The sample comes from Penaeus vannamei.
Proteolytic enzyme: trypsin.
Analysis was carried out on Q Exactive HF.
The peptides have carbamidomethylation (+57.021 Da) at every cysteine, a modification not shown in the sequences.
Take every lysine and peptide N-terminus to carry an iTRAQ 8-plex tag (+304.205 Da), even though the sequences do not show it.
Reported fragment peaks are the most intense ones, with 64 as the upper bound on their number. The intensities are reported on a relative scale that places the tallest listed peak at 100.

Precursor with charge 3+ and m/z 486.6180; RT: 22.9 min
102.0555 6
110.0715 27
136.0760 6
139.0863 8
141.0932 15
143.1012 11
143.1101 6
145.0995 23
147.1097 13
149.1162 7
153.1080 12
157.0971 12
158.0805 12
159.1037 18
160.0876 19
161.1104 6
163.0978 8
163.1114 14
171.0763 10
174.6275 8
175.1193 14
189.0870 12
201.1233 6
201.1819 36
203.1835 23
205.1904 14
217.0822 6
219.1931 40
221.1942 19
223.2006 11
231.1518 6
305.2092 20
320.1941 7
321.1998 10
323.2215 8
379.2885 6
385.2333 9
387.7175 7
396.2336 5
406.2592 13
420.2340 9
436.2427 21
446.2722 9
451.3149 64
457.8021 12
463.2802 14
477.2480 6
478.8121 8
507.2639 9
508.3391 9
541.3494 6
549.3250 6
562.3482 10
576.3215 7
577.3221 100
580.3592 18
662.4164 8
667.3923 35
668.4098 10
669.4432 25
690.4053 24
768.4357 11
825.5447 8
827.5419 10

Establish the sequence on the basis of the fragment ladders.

The precursor m/z of 486.6180 at charge 3+ translates to a neutral mass of 1456.832 Da.

y fragments, read from the C-terminus, starting with one water and one proton (19.018):
y1 451.3149: +432.2971 = K(+304.21)
y2 580.3592: +129.0443 = E
y3 667.3923: +87.0331 = S
y4 768.4357: +101.0434 = T
What remains between the final y ion and the whole peptide (MH+)? 689.40 = residues not identified by this step

b ions, from the N-terminus, starting at a proton (1.007):
b1 406.2592: +405.2519 = T with the terminal +304.21
b2 463.2802: +57.0210 = G
b3 577.3221: +114.0419 = N
b4 690.4053: +113.0832 = L/I

The matching sequence is TGNLTSEK, which has a calculated mass of 1456.835 Da. These steps cannot tell L from I.

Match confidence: 99%
Ion assignments: {"102.06": "imm(E)", "305.21": "intact tag", "406.26": "b1", "451.31": "y1", "463.28": "b2", "549.33": "a3", "562.35": "y2-H2O", "577.32": "b3", "580.36": "y2", "667.39": "y3", "690.41": "b4", "768.44": "y4"}